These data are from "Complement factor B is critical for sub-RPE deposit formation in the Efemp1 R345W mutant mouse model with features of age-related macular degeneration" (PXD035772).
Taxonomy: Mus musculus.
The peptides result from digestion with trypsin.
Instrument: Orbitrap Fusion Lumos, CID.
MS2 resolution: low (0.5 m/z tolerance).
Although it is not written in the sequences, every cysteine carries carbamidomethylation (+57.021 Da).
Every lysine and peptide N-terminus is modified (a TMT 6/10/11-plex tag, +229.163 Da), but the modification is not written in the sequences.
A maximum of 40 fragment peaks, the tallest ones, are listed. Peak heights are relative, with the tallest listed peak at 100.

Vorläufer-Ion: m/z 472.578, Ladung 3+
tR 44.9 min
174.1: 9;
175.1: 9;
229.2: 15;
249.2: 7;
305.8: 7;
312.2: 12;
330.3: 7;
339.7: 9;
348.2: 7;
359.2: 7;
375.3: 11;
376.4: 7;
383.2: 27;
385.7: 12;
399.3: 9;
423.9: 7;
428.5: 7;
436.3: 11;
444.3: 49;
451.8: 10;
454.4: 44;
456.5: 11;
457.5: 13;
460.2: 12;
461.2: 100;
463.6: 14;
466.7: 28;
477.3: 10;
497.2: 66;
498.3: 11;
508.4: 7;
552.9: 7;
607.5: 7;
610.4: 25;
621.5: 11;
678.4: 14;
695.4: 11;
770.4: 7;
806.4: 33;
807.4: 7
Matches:
* TEW(+31.99)QLNAHR, fairly high
PTMs: dioxidation on W3
Cleavages seen: 7 of 8
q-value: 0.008
Source protein: Collagen alpha-1(XII) chain (Col12a1, Q60847)
Species: Mus musculus
Order not shown by the fragments: T1-E2
Identified fragments:
174.1: 9 = ?;
175.1: 9 = y1;
229.2: 15 = ?;
249.2: 7 = y4++;
305.8: 7 = y5++;
312.2: 12 = y2;
330.3: 7 = ?;
339.7: 9 = ?;
348.2: 7 = ?;
359.2: 7 = ?;
375.3: 11 = ?;
376.4: 7 = ?;
383.2: 27 = y3;
385.7: 12 = ?;
399.3: 9 = ?;
423.9: 7 = ?;
428.5: 7 = ?;
436.3: 11 = ?;
444.3: 49 = ?;
451.8: 10 = ?;
454.4: 44 = ?;
456.5: 11 = ?;
457.5: 13 = ?;
460.2: 12 = b2;
461.2: 100 = ?;
463.6: 14 = ?;
466.7: 28 = precursor-H2O+++;
477.3: 10 = ?;
497.2: 66 = y4;
498.3: 11 = y4 M+1;
508.4: 7 = b6-H2O++;
552.9: 7 = b7++;
607.5: 7 = ?;
610.4: 25 = y5;
621.5: 11 = b8++;
678.4: 14 = b3;
695.4: 11 = ?;
770.4: 7 = ?;
806.4: 33 = b4;
807.4: 7 = b4 M+1